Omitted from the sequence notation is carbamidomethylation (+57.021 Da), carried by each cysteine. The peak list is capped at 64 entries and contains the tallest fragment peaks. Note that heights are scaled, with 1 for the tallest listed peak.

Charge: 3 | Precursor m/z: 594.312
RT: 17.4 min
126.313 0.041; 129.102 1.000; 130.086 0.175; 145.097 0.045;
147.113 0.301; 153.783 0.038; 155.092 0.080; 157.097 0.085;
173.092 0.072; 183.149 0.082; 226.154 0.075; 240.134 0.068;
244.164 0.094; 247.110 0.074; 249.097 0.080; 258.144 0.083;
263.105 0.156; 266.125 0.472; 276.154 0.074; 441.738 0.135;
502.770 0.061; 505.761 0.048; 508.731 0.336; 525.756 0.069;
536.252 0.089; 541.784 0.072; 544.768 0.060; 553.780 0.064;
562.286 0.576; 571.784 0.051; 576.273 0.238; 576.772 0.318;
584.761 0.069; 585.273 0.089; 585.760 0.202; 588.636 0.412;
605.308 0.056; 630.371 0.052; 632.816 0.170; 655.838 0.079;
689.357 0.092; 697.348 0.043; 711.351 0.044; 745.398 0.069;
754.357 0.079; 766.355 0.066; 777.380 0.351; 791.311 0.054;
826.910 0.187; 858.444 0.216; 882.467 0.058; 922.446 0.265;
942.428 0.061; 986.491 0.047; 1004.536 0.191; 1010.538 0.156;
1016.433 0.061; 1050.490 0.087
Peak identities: 147.11 y_1; 276.15 y_2; 630.37 y_5; 745.40 y_6; 882.47 y_7; 441.74 y_7++; 1010.54 y_9; 505.76 y_9++; 605.31 y_11++; 655.84 y_12++; 777.38 y_14++; 826.91 y_15++; 576.27 b_11++; 632.82 b_12++; 689.36 b_13++; 129.10 y_1-H2O; 130.09 y_1-NH3; 258.14 y_2-H2O; 711.35 y_13-H2O++; 588.64 parent-NH3+++; 266.13 internal GAH; 576.77 b_11++ isotope
Peptide candidates:
1. KVNETAQGAHDIIQEK (confident)
Bonds covered: 12 of 15
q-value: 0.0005
From protein: Uncharacterized protein (PSYICH_LOCUS7382, A0A9P0GE83)
Position in protein: 79-94
Protein's organism: Psylliodes chrysocephalus
Measured neutral mass: 1779.914 Da
Order not fixed by the main ion series: N3-E4, A6-Q7, G8-A9

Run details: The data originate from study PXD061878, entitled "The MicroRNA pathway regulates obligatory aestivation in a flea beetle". Origin (species): Psylliodes chrysocephalus. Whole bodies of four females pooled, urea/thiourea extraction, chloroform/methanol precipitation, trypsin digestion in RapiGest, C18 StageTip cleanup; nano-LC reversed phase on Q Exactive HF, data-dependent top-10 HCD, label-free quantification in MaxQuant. Experimental condition: material: whole body, adult females (pool of 4). Protease for the digest: trypsin. Ion dissociation was performed by HCD.